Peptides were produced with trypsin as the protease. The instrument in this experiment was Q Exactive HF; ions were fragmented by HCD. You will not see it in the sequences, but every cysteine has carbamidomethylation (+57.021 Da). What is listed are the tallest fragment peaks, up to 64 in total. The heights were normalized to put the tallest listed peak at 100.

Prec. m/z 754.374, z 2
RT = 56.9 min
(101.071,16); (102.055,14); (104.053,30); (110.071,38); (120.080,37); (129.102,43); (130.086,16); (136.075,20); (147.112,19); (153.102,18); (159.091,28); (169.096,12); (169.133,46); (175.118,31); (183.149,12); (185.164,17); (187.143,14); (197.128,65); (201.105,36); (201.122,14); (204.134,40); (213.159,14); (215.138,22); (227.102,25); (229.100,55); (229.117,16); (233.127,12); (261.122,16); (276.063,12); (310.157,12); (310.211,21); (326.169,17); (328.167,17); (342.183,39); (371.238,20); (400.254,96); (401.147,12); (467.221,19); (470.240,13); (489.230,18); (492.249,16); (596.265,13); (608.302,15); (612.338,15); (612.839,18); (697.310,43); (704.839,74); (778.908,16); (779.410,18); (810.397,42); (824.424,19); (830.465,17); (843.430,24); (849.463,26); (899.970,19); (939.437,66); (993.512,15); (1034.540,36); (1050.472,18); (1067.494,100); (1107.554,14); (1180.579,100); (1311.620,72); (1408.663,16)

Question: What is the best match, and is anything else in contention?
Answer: VPMLQEITEYER [0.99]

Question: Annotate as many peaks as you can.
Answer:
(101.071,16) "immonium Q"; (102.055,14) "immonium E"; (104.053,30) "immonium M"; (110.071,38) "?"; (120.080,37) "?"; (129.102,43) "?"; (130.086,16) "?"; (136.075,20) "immonium Y"; (147.112,19) "?"; (153.102,18) "?"; (159.091,28) "?"; (169.096,12) "?"; (169.133,46) "a2"; (175.118,31) "y1"; (183.149,12) "?"; (185.164,17) "?"; (187.143,14) "int(IT-CO)"; (197.128,65) "b2"; (201.105,36) "int(PM-CO)"; (201.122,14) "?"; (204.134,40) "?"; (213.159,14) "?"; (215.138,22) "int(IT)"; (227.102,25) "?"; (229.100,55) "int(PM)"; (229.117,16) "?"; (233.127,12) "?"; (261.122,16) "?"; (276.063,12) "?"; (310.157,12) "b3-H2O"; (310.211,21) "?"; (326.169,17) "?"; (328.167,17) "b3"; (342.183,39) "int(PML)"; (371.238,20) "?"; (400.254,96) "?"; (401.147,12) "?"; (467.221,19) "y3"; (470.240,13) "int(PMLQ)"; (489.230,18) "?"; (492.249,16) "?"; (596.265,13) "y4"; (608.302,15) "?"; (612.338,15) "?"; (612.839,18) "?"; (697.310,43) "y5"; (704.839,74) "y11^2"; (778.908,16) "?"; (779.410,18) "?"; (810.397,42) "y6"; (824.424,19) "?"; (830.465,17) "?"; (843.430,24) "?"; (849.463,26) "?"; (899.970,19) "?"; (939.437,66) "y7"; (993.512,15) "?"; (1034.540,36) "?"; (1050.472,18) "y8-NH3"; (1067.494,100) "y8"; (1107.554,14) "?"; (1180.579,100) "y9"; (1311.620,72) "y10"; (1408.663,16) "y11"

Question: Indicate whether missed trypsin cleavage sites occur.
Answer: No.

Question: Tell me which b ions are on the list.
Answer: b2 and b3.